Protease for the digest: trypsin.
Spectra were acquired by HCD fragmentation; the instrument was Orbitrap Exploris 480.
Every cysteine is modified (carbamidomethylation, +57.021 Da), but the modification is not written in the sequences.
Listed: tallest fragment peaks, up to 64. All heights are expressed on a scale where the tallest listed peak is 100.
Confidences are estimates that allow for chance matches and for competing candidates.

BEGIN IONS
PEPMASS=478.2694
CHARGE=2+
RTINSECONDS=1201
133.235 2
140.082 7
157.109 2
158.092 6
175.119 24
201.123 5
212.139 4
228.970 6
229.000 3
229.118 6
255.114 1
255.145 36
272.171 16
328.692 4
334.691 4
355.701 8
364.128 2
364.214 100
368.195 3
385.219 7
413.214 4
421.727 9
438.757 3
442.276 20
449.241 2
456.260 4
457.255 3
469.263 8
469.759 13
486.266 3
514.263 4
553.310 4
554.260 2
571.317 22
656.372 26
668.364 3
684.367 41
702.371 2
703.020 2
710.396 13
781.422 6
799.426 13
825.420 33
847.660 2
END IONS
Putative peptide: IDREGIPR
Chance of being right: 0.99
Competing matches: nothing close
Modified residues: none | Error: -0.5 ppm | Explained intensity: 87% | Bonds covered: 6 of 7 | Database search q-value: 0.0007 | Residues whose order the peaks leave open: G5-I6
Identified fragments:
y6++ 364.21
b6 684.37
y2-NH3 255.15
y7-NH3 825.42
a6 656.37
y1 175.12
y5 571.32
y4 442.28
y2 272.17
y6-NH3 710.40
p-NH3++ 469.76
y7++ 421.73
p-H2O++ 469.26
y6-NH3++ 355.70
b3 385.22
b2 229.12
y1-NH3 158.09
b7 781.42
a2 201.12
b4 514.26
y7-NH3++ 413.21
y5-H2O 553.31
b3-NH3 368.20
a4 486.27
y1-H2O 157.11
b5-NH3 554.26